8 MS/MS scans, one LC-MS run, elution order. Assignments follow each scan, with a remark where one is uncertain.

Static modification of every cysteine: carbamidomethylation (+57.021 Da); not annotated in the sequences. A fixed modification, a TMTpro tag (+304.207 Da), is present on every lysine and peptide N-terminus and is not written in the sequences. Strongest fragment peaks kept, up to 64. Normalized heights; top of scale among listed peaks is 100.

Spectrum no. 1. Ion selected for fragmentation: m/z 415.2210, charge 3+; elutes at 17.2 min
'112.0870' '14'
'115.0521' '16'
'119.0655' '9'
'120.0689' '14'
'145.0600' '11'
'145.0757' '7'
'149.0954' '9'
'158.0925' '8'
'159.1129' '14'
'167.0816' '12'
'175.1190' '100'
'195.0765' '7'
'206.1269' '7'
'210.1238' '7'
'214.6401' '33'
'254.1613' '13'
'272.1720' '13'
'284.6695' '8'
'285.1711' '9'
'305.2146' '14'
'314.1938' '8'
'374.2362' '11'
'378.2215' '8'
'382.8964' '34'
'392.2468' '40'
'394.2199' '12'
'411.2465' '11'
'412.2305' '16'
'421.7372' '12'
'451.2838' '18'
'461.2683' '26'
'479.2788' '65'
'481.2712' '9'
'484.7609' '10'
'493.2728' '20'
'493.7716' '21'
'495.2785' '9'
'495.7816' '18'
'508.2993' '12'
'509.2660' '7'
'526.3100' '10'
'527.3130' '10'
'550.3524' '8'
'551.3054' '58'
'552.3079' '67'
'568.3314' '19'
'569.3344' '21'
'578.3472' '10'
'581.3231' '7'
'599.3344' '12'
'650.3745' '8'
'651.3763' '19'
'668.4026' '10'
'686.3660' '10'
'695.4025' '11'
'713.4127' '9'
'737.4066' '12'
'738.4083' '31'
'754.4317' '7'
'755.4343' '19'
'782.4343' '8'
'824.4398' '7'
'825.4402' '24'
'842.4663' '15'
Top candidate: SSVAS[Phospho]PRR - almost certain, 99%
Labelled peaks:
y1: 175.12
y3^2: 214.64
b1: 392.25
b2: 479.28
b3: 578.35
y1-17: 158.09
y2-17: 314.19
y3-17: 411.25
y3-17^2: 206.13
y5-98: 568.33
y5-98^2: 284.67
y7-98: 754.43
b2-18: 461.27
a2: 451.28
a3: 550.35
imm R-17: 112.09
tag ion: 305.21

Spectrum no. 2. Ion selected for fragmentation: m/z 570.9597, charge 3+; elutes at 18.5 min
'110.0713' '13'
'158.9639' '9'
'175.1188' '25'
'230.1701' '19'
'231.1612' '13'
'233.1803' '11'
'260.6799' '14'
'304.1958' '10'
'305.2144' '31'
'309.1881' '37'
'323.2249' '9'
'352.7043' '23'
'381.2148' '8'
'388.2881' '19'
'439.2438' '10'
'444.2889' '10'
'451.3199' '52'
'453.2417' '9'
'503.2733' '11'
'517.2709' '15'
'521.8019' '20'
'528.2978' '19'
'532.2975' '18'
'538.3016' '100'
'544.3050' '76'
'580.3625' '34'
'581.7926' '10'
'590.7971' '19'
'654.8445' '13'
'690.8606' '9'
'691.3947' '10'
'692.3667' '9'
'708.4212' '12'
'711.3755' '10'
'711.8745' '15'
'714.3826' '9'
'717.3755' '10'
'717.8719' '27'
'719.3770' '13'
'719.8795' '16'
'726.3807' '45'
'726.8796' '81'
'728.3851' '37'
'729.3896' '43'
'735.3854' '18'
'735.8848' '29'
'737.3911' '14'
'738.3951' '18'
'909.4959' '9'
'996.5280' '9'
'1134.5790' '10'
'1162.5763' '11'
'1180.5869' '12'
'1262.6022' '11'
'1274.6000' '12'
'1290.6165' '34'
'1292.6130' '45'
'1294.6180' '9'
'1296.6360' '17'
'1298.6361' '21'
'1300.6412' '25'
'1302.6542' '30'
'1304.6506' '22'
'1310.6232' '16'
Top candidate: RSS[Phospho]SGGSQEK - highly likely, 85% or RS[Phospho]SSGGSQEK - less likely, 15%
Localization is not certain.
Labelled peaks (top candidate):
y1: 451.32
y2: 580.36
y3: 708.42
y6: 909.50
y7: 996.53
b1^2: 231.16
y3-17: 691.39
b3-98^2: 309.19
b4-98^2: 352.70
b5-98^2: 381.21
b7-98^2: 453.24
b8-98^2: 517.27
b9-98: 1162.58
b9-98^2: 581.79
p-98^3: 538.30
tag ion: 305.21

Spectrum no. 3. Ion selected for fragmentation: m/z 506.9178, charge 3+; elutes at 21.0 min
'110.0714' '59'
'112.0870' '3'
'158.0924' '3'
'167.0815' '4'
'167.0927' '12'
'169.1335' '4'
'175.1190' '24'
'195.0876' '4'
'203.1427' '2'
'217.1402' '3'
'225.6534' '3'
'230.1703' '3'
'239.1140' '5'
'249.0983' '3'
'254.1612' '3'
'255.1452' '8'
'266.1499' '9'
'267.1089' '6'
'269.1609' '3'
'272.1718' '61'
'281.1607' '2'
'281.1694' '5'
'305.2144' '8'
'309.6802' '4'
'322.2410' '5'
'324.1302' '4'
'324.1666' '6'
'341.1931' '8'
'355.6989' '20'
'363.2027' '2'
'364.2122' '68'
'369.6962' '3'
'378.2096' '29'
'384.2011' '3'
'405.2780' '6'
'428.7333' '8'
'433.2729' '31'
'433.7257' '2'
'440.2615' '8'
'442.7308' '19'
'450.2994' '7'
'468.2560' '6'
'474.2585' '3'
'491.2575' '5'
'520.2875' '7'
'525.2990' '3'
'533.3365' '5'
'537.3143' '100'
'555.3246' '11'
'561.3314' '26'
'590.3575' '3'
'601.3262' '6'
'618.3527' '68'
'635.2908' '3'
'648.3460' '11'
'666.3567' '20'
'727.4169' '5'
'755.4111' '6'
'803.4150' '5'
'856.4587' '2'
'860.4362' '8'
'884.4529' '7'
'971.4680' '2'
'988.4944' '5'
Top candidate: QQGHEPVS[Phospho]PR - almost certain, 99%
Labelled peaks:
y1: 175.12
y2: 272.17
y5: 635.29
b1: 433.27
b2: 561.33
b3: 618.35
b4: 755.41
b4^2: 378.21
b5: 884.45
b5^2: 442.73
b6^2: 491.26
y1-17: 158.09
y2-18: 254.16
y2-17: 255.15
y3-98: 341.19
y4-98: 440.26
y5-98: 537.31
y5-98^2: 269.16
y6-98: 666.36
y7-98: 803.42
y8-98: 860.44
y9-98: 988.49
b3-17: 601.33
b4-17^2: 369.70
b5-18^2: 433.73
a1: 405.28
a2: 533.34
a3: 590.36
a4: 727.42
a5: 856.46
p-98^3: 474.26
GH-28 internal: 167.09
GH internal: 195.09
HE-28 internal: 239.11
HE-18 internal: 249.10
HE internal: 267.11
GHE internal: 324.13
imm H: 110.07
imm R-17: 112.09
tag ion: 305.21

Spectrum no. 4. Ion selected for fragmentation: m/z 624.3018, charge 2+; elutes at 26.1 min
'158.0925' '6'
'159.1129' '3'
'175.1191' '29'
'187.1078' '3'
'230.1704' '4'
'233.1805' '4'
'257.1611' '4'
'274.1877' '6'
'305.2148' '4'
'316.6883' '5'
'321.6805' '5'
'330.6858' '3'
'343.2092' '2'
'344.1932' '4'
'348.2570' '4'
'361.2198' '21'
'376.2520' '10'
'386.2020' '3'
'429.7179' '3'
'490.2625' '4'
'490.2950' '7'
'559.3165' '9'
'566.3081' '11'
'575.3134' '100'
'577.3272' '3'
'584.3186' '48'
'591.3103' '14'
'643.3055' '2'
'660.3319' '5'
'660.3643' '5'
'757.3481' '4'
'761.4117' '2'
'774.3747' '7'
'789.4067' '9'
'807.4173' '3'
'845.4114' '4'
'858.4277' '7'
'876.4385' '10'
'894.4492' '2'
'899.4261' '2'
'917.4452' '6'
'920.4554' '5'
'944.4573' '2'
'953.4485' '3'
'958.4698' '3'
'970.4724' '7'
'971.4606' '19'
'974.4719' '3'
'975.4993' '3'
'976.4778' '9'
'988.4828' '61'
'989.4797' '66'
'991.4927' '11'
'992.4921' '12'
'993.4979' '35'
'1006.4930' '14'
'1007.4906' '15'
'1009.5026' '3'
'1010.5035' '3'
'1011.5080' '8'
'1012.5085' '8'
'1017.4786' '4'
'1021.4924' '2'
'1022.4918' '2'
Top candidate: ANS[Phospho]TESVR - highly likely, 90% or ANST[Phospho]ESVR - less likely, 5%
Localization is not certain.
Labelled peaks (top candidate):
y1: 175.12
y2: 274.19
y3: 361.22
y4: 490.26
y5: 591.31
b1: 376.25
b2: 490.30
y1-17: 158.09
y2-17: 257.16
y3-18: 343.21
y3-17: 344.19
y6-98: 660.33
y7-98: 774.37
b3-98: 559.32
b4-98: 660.36
b5-98: 789.41
b6-98: 876.44
b7-98: 975.50
a1: 348.26
p-98^2: 575.31
tag ion: 305.21

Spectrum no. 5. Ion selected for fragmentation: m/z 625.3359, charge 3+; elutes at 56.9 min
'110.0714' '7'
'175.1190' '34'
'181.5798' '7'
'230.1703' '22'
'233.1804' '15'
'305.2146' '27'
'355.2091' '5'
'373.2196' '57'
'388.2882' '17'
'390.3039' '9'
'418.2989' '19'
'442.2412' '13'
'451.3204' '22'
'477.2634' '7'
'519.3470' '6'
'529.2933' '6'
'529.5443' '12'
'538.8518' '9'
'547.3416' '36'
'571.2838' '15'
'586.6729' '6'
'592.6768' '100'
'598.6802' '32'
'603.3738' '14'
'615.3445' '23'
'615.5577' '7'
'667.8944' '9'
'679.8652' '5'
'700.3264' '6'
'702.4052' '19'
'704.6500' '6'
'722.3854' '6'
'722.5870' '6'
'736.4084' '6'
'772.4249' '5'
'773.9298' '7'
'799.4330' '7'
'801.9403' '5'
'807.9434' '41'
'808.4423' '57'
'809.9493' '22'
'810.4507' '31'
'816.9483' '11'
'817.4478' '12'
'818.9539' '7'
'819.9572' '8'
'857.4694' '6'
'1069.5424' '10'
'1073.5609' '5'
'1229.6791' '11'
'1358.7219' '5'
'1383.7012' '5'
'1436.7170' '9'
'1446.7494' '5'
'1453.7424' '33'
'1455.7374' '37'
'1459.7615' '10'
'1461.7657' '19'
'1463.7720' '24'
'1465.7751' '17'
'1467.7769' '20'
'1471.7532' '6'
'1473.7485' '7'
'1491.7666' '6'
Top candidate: LEPKEES[Phospho]PTR - almost certain, 99%
Labelled peaks:
y1: 175.12
y3: 373.22
b1: 418.30
b2: 547.34
b4^2: 538.85
b5^2: 603.37
b6^2: 667.89
y3-18: 355.21
y4-98: 442.24
y5-98: 571.28
y6-98: 700.33
y8-98: 1229.68
y8-98^2: 615.34
y9-98: 1358.72
y9-98^2: 679.87
b7-98^2: 702.41
a1: 390.30
a2: 519.35
p-98^3: 592.68
tag ion: 305.21

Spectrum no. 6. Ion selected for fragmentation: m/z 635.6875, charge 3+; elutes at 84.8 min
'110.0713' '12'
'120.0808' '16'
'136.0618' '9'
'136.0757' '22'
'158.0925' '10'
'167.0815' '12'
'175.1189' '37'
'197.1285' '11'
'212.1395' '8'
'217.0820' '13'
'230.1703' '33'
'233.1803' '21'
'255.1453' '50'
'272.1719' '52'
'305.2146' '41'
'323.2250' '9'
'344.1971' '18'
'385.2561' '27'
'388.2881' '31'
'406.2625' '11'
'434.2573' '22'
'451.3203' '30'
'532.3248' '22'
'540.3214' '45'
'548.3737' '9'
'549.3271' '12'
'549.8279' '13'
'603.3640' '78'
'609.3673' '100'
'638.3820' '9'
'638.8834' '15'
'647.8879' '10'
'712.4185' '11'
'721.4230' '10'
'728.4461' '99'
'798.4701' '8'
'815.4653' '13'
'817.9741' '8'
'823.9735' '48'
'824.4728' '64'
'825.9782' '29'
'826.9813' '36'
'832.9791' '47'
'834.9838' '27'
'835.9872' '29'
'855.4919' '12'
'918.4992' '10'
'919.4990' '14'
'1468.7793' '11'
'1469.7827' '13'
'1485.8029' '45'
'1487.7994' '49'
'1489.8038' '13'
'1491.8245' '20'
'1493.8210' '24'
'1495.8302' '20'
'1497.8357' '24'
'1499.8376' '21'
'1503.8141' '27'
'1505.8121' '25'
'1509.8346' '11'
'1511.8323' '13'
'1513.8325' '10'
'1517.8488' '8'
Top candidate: ESKGS[Phospho]PVFLPR - highly likely, 85% or ES[Phospho]KGSPVFLPR - less likely, 15%
Localization is not certain.
Labelled peaks (top candidate):
y1: 175.12
y2: 272.17
y3: 385.26
y4: 532.32
y6: 728.45
b1: 434.26
y1-17: 158.09
y2-17: 255.15
b5-98^2: 540.32
b7-98^2: 638.38
a1: 406.26
PVF internal: 344.20
imm F: 120.08
tag ion: 305.21

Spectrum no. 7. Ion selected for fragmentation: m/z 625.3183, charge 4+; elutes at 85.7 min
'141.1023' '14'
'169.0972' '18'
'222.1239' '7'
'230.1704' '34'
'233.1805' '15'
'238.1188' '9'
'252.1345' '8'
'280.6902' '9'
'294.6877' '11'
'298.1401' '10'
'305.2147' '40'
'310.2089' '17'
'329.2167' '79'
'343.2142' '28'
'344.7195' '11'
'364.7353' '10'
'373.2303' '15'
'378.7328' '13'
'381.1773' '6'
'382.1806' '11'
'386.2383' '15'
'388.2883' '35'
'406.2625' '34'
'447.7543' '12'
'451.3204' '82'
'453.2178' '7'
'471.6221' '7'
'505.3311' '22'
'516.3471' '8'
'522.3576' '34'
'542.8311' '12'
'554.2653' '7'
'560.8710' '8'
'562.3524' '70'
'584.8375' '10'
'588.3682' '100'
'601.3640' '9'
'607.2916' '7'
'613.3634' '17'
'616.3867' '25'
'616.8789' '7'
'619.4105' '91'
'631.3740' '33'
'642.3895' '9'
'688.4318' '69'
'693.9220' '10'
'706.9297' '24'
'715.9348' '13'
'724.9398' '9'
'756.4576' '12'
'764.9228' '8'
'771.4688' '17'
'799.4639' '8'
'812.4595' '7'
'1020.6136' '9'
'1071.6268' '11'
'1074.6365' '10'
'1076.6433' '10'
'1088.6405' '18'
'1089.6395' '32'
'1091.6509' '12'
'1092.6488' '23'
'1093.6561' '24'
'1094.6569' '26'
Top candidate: VRS[Phospho]Y[Phospho]ESQMVIRPHK - about even, 50% or VRSY[Phospho]ES[Phospho]QMVIRPHK - less likely, 20% or VRS[Phospho]YES[Phospho]QMVIRPHK - less likely, 15%
Localization is not certain.
Labelled peaks (top candidate):
y2: 588.37
y2^2: 294.69
y3^2: 343.21
y10^2: 764.92
b2^2: 280.69

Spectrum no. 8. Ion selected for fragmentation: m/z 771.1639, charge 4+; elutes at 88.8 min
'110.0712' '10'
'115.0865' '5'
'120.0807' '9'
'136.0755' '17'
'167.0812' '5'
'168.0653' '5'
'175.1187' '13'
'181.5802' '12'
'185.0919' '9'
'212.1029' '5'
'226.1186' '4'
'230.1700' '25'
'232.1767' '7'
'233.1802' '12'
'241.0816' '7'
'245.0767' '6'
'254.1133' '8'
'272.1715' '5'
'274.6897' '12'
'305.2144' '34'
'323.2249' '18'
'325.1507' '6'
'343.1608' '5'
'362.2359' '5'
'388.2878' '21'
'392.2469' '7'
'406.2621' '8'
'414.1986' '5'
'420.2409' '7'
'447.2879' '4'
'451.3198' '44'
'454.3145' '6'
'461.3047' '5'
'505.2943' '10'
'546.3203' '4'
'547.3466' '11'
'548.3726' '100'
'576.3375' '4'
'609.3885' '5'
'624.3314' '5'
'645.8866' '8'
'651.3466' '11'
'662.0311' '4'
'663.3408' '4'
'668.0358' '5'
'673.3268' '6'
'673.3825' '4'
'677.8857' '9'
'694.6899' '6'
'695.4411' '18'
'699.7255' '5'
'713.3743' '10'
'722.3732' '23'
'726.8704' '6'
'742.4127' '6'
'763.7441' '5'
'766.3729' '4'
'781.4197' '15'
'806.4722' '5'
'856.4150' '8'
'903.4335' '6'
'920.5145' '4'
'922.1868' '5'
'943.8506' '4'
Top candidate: SKS[Phospho]M[Oxidation]DKSDEELQFPK - more likely than not, 70% or SKSM[Oxidation]DKS[Phospho]DEELQFPK - less likely, 10% or S[Phospho]KSM[Oxidation]DKSDEELQFPK - less likely, 5%
Localization is not certain.
Labelled peaks (top candidate):
y1: 451.32
y2: 548.37
y2^2: 274.69
y3: 695.44
b1: 392.25
y4-17: 806.47
b3-98^2: 447.29
imm F: 120.08
tag ion: 305.21

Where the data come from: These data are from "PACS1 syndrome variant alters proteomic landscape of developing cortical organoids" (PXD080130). Species sampled: Homo sapiens. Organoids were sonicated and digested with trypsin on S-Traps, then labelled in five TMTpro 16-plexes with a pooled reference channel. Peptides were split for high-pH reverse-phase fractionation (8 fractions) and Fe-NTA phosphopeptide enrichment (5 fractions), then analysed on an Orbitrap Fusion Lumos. Proteins were proteolysed with trypsin. Spectra from Orbitrap Fusion Lumos, fragmentation method HCD.